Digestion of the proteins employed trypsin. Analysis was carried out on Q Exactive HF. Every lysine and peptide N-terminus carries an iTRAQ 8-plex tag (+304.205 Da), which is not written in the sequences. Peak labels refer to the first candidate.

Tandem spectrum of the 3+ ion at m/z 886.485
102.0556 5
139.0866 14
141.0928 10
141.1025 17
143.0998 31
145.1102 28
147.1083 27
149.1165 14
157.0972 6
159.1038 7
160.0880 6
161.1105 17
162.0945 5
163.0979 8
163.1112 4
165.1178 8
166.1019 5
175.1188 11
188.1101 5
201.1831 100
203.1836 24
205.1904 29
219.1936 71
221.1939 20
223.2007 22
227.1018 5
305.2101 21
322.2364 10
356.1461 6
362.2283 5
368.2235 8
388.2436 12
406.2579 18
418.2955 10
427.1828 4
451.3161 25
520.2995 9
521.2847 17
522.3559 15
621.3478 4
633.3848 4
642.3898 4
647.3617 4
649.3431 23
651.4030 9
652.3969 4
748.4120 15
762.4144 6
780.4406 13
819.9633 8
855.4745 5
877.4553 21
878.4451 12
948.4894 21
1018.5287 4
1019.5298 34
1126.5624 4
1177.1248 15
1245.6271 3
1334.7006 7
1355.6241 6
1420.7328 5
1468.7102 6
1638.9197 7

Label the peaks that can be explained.
451.3161 [y1]; 522.3559 [y2]; 651.4030 [y3]; 780.4406 [y4]; 642.3898 [y6²⁺]; 1638.9197 [y9]; 819.9633 [y9²⁺]; 855.4745 [y10²⁺]; 406.2579 [b1]; 520.2995 [b2]; 649.3431 [b3]; 748.4120 [b4]; 877.4553 [b5]; 948.4894 [b6]; 1019.5298 [b7]; 1245.6271 [b9]; 633.3848 [y3-H2O]; 621.3478 [a3]; 356.1461 [internal PEE]; 427.1828 [internal APEE]; 102.0556 [imm E]; 305.2101 [tag ion]

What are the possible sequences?
TNEVEAAPEEAKEEAK
How sure: 99%